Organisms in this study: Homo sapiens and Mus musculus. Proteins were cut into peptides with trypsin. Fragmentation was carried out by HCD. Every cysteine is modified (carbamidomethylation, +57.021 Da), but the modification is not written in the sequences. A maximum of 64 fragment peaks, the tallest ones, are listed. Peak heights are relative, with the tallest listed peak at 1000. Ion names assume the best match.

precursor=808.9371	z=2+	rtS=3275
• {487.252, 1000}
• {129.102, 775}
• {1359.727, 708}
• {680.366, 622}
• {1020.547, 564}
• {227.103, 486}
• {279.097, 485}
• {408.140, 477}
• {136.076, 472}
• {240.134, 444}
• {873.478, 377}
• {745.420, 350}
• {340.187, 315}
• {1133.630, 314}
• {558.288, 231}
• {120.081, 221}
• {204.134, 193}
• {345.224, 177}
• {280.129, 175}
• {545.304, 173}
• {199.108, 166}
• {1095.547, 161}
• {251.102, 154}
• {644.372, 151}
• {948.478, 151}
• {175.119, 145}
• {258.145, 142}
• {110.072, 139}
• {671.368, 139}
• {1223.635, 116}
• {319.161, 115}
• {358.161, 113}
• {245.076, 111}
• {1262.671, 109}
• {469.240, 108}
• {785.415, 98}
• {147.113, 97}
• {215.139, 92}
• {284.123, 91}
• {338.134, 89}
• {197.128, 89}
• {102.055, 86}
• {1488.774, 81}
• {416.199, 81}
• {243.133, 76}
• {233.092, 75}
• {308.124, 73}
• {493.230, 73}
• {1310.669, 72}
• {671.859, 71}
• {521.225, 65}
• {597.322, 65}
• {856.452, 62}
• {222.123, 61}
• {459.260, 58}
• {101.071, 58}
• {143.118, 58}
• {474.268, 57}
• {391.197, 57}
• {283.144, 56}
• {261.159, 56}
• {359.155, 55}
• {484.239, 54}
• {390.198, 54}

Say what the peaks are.
101.071 -> immonium Q, 102.055 -> immonium E, 120.081 -> immonium F, 175.119 -> y1, 199.108 -> internal EP-CO, 215.139 -> internal EL-CO, 227.103 -> internal EP, 240.134 -> b2-H2O, 243.133 -> internal EL, 258.145 -> b2, 261.159 -> internal LF, 340.187 -> internal PEL, 345.224 -> y3, 474.268 -> y4, 484.239 -> b4, 487.252 -> b8²⁺, 545.304 -> y5, 597.322 -> b5, 644.372 -> y6, 671.859 -> y12-NH3²⁺, 680.366 -> y12²⁺, 745.420 -> y7, 856.452 -> y8-NH3, 873.478 -> y8, 1020.547 -> y9, 1133.630 -> y10, 1262.671 -> y11, 1359.727 -> y12, 1488.774 -> y13

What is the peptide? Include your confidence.
KEPELFQTVAEGLR (near certain)

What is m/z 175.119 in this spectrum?
That's y1 at m/z 175.119, in other words the last residue (R), charge 1+.